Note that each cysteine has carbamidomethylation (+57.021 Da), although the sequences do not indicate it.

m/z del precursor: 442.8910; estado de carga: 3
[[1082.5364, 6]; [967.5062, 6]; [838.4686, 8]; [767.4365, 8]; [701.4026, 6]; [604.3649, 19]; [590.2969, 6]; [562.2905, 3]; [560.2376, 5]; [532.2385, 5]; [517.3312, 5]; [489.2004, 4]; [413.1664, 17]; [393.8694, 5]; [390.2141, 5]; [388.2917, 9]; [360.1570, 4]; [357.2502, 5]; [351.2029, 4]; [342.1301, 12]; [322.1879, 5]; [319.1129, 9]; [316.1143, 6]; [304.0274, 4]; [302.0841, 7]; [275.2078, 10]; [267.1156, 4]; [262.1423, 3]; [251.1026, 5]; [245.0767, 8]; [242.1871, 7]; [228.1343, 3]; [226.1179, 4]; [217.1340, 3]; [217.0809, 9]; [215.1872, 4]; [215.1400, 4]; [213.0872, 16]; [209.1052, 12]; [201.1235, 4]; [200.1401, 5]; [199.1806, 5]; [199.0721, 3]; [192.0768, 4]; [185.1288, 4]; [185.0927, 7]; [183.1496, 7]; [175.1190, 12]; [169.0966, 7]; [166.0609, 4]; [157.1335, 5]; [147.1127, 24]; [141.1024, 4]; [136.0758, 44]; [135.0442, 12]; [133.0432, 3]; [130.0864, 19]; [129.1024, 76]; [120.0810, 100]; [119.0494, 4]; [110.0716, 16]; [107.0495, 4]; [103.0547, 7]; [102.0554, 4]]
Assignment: FPDEAYSELKK
Match confidence: very strong
Monoisotopic mass: 1325.6503 Da
Matched intensity: 71%
Backbone bonds with an ion: 10 of 10
From protein: Acyl-CoA dehydrogenase (HCBAA847_0506, A0AAI8QGJ6)
Order not fixed by the main ion series: none
Marked peaks: 102.0554 [imm. E], 120.0810 [imm. F], 129.1024 [y1-H2O], 130.0864 [y1-NH3], 136.0758 [imm. Y], 147.1127 [y1], 185.0927 [int PD-CO], 199.0721 [int SE-H2O], 213.0872 [int PD], 217.0809 [int SE], 217.1340 [a2], 242.1871 [int LK], 245.0767 [int DE], 251.1026 [int YS], 275.2078 [y2], 316.1143 [int DEA], 342.1301 [int PDE], 360.1570 [b3], 388.2917 [y3], 393.8694 [y10+++], 413.1664 [int PDEA], 489.2004 [b4], 517.3312 [y4], 532.2385 [a5], 560.2376 [b5], 590.2969 [y10++], 604.3649 [y5], 767.4365 [y6], 838.4686 [y7], 967.5062 [y8], 1082.5364 [y9]

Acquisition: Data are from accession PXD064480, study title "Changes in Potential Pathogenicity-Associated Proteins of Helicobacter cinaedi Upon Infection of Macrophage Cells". Sample: Helicobacter cinaedi CCUG 18818 = ATCC BAA-847. Recorded for this sample: strain: ATCC BAA-847. The proteins had been digested by trypsin. For these measurements the instrument was Q Exactive HF.